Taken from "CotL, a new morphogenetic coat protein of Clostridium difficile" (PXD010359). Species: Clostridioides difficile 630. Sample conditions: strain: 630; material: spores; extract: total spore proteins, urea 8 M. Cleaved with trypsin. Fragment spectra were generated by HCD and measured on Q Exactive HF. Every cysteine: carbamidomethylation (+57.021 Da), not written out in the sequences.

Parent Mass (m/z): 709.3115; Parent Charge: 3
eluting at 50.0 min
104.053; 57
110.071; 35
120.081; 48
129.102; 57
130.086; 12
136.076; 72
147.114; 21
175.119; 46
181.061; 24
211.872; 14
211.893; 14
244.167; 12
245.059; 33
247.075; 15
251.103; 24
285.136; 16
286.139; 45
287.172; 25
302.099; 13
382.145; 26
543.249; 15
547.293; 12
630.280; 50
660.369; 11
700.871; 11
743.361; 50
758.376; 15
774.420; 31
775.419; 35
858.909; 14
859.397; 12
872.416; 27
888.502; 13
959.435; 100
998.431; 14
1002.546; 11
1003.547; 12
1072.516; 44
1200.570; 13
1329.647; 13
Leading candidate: MN[+0.9840]YSDADKQISELSCHAR
Confidence: near certain
Not ruled out: n/a
Modified residues: deamidation on N2
Monoisotopic mass: 2124.9205 Da
Precursor mass error: -3.7 ppm
Matched intensity: 54%
Backbone bonds with an ion: 10 of 17
Fragment ions:
104.053; 57 imm M
110.071; 35 imm H
120.081; 48 unknown
129.102; 57 unknown
130.086; 12 unknown
136.076; 72 imm Y
147.114; 21 unknown
175.119; 46 y1
181.061; 24 unknown
211.872; 14 unknown
211.893; 14 unknown
244.167; 12 unknown
245.059; 33 unknown
247.075; 15 b2
251.103; 24 int. YS
285.136; 16 unknown
286.139; 45 unknown
287.172; 25 unknown
302.099; 13 int. DAD
382.145; 26 a3
543.249; 15 y4
547.293; 12 unknown
630.280; 50 y5
660.369; 11 unknown
700.871; 11 unknown
743.361; 50 y6
758.376; 15 unknown
774.420; 31 unknown
775.419; 35 unknown
858.909; 14 y15++
859.397; 12 unknown
872.416; 27 y7
888.502; 13 unknown
959.435; 100 y8
998.431; 14 unknown
1002.546; 11 unknown
1003.547; 12 unknown
1072.516; 44 y9
1200.570; 13 y10
1329.647; 13 unknown